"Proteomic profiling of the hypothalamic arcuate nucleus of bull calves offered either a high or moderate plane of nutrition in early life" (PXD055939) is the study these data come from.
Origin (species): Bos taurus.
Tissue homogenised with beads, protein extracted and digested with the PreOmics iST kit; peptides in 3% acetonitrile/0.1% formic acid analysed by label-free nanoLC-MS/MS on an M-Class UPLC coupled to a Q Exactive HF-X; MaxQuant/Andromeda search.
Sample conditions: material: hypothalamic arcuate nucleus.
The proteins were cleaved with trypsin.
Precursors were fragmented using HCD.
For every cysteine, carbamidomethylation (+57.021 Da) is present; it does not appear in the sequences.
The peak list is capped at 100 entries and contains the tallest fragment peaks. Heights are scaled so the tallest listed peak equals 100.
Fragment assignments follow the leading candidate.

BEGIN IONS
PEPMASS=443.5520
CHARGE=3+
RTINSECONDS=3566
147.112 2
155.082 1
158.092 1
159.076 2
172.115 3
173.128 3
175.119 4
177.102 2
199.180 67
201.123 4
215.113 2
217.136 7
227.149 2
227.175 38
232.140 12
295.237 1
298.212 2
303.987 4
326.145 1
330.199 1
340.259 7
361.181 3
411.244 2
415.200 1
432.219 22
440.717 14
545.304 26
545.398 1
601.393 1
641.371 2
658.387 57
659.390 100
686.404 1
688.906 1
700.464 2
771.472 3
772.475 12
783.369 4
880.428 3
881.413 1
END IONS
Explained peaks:
y1 175.12
y3 411.24
y7 783.37
y8 880.43
y8^2 440.72
y1-17 158.09
a2 217.14
Suggested sequence: MLGFPGAEDVHR [fairly confident, 90%]
Elemental formula: C58H89N17O17S
Calculated monoisotopic mass: 1327.6343 Da
Precursor mass error: -0.1 ppm
Share of listed intensity explained: 8%
Bond coverage: 4 of 11
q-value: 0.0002
Protein match: Scavenger receptor class A member 5 (SCARA5, A5PJQ2)
Taxon: Bos taurus
Measured neutral mass: 1327.634 Da
Order not shown by the fragments: M1-F4, G6-D9, V10-H11
Likely interfering peptide: IILLAEGR/2 at m/z 442.78, with b2 227.18, y2 232.14, b3 340.26, y3 361.18, y4 432.22, y5 545.30, y6 658.39, y7 771.47